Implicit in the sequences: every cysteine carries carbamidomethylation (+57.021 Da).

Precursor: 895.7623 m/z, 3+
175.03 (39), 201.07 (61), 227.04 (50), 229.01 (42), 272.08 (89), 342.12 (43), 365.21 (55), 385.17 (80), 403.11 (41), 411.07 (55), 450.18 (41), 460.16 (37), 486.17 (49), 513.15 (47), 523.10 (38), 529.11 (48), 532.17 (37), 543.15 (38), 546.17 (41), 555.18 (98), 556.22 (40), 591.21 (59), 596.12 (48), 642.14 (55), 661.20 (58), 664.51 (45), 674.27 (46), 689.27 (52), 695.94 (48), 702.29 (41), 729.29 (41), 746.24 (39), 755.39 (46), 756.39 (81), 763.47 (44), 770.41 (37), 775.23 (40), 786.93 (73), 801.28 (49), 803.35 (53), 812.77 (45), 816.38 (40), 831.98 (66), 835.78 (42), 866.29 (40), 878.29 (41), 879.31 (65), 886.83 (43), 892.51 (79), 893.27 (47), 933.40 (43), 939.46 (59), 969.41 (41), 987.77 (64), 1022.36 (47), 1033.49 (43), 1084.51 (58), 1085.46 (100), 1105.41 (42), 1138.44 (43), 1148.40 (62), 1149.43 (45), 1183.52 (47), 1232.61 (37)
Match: DILSNYLQADSM[Oxidation]AVDTETM[Oxidation]GLLPR (confidence 0.90)
Modified residues: oxidation on M12 and oxidation on M19 | Chemical formula: C113H185N29O42S2 | Mass error: -0.8 ppm | Explained intensity: 24% | Bond coverage: 11 of 23 | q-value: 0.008 | Source protein: 3'-5' exonuclease (Tery_1621, Q115C4) | Species: Trichodesmium erythraeum | Measured neutral mass: 2684.265 Da | Stretches of unproven order: D1-I2, S4-N5, Y6-V14, T16-E17, G20-L21
Matched peaks: 555.18 (y5), 272.08 (y2), 385.17 (y3), 1148.40 (y10), 201.07 (a2), 803.35 (y7), 1149.43 (y10 iso1), 342.12 (b3), 1033.49 (y9), 229.01 (b2), 702.29 (y6), 556.22 (y5 iso1), 175.03 (y1), 543.15 (b5)

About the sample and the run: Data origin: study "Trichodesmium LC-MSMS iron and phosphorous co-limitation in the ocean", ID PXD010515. Species: Trichodesmium erythraeum IMS101. Sample conditions: strain: IMS101. Proteolytic enzyme: trypsin. Measured on Orbitrap Fusion. MS2 resolution: low (0.5 m/z tolerance).